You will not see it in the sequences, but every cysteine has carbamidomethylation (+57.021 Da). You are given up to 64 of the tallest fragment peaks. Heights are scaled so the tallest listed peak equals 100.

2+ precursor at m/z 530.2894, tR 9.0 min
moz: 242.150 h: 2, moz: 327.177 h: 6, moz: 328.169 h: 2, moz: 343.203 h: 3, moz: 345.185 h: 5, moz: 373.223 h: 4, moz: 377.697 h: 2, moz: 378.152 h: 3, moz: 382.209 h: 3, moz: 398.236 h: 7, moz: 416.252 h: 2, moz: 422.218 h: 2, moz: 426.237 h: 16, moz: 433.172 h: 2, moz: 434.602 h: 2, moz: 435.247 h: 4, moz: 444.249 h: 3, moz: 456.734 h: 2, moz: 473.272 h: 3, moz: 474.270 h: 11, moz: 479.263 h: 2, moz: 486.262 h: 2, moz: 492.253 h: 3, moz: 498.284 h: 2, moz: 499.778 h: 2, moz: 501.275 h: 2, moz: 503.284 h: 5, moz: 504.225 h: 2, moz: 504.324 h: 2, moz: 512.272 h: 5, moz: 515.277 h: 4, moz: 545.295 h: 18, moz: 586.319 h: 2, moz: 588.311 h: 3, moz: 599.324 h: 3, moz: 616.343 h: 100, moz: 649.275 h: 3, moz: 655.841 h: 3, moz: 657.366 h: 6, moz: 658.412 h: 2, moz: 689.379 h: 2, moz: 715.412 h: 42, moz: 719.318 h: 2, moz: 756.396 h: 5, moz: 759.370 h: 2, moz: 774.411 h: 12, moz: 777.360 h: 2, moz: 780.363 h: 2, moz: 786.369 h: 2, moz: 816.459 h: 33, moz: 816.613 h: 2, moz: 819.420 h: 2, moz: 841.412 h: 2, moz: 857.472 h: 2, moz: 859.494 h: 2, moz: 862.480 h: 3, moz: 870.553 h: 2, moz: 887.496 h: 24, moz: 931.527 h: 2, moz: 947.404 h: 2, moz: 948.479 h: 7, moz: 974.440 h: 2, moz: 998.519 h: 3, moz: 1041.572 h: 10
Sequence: ATATVAATPTR - 0.99
Mods: none; Molecular formula: C44H78N14O16; Calculated monoisotopic mass: 1058.5720 Da; Precursor error: -7.3 ppm; Intensity explained: 64%; Observed mass: 1058.564 Da
Ions assigned: y3 = 373.223, y4 = 474.270, y5 = 545.295, y6 = 616.343, y7 = 715.412, y8 = 816.459, y9 = 887.496, b5 = 444.249, b6 = 515.277, b7 = 586.319, y6-NH3 = 599.324, y9-H2O^2 = 435.247, y10-NH3^2 = 486.262, b5-H2O = 426.237, a5 = 416.252, int(VAA) = 242.150

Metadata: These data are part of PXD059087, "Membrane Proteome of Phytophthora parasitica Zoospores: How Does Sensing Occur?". The sample derives from Phytophthora nicotianae. Peptides were produced with trypsin as the protease. Analysis was carried out on timsTOF Pro.